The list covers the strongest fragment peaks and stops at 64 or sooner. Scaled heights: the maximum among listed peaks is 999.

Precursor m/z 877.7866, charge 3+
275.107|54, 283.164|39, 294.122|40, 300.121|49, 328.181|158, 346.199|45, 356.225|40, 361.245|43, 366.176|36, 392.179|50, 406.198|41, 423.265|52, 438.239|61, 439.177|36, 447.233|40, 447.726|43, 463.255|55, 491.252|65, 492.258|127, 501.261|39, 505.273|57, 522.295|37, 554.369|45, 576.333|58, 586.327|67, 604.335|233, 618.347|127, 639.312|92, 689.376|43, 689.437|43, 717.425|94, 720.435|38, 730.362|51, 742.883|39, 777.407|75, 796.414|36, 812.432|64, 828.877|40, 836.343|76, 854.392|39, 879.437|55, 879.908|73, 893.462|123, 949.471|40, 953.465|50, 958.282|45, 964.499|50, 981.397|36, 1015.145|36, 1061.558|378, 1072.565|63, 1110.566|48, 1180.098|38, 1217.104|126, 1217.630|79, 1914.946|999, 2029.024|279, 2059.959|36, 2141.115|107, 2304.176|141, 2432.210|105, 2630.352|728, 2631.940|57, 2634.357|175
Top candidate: VVEYLLPPDKEESAPAPGHQQAQK
Chance of being right: 90%
Modifications: none; Precursor mass error: +1.5 ppm; Matched intensity: 45%; Bonds covered: 9 of 23; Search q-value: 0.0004; Protein match: Perilipin-1 (PLIN1, O60240); Position in protein: 187-210; Measured neutral mass: 2630.338 Da
Ions assigned: b3 = 328.18, int(EYL) = 406.20, int(PPDK) = 438.24, y8^2 = 447.23, a4 = 463.26, b4 = 491.25, b5-H2O = 586.33, b5 = 604.34, b6 = 717.43, y14-H2O^2 = 730.36, y7 = 796.41, y8 = 893.46, y18-NH3^2 = 949.47, y9 = 964.50, y10 = 1061.56, y22^2 = 1217.10, y18 = 1914.95, y20 = 2141.12, y21 = 2304.18

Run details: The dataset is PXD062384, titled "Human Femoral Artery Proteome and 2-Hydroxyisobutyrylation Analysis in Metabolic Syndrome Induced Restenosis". Organism of origin: Homo sapiens. The digestion used trypsin. The instrument was timsTOF Pro. The peak lists were processed by MaxQuant, which moves fragments of known charge to their 1+ m/z.